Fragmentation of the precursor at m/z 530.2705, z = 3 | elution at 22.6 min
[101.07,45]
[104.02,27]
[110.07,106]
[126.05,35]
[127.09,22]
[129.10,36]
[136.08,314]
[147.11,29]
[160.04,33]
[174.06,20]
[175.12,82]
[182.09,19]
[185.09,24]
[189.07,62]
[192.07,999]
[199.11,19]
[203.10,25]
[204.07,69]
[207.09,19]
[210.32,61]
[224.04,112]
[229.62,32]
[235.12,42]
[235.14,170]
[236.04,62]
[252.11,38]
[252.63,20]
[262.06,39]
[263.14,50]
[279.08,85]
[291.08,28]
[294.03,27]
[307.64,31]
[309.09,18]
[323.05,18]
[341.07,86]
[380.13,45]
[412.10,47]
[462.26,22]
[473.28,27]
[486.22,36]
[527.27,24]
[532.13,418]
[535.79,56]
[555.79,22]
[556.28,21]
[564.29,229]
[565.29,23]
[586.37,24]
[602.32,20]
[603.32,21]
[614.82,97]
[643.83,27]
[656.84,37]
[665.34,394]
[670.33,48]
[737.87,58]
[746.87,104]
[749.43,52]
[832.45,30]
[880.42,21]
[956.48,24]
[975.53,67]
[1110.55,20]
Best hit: HNPHQPEYLQAVR (prob. 0.99)
Modifications: none | Monoisotopic mass: 1587.7906 Da | Mass error: -0.6 ppm | Backbone bonds with an ion: 7 of 12 | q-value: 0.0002 | Residues whose order the peaks leave open: H1-N2, P3-H4, P6-E7, Q10-V12
Ions assigned: 175.12 [y1]; 473.28 [y4]; 586.37 [y5]; 749.43 [y6]; 975.53 [y8]; 252.11 [b2]; 486.22 [b4]; 307.64 [b5++]; 101.07 [immonium Q]; 110.07 [immonium H]; 136.08 [immonium Y]

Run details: Enzyme used for proteolysis: trypsin. Source instrument: Q Exactive HF.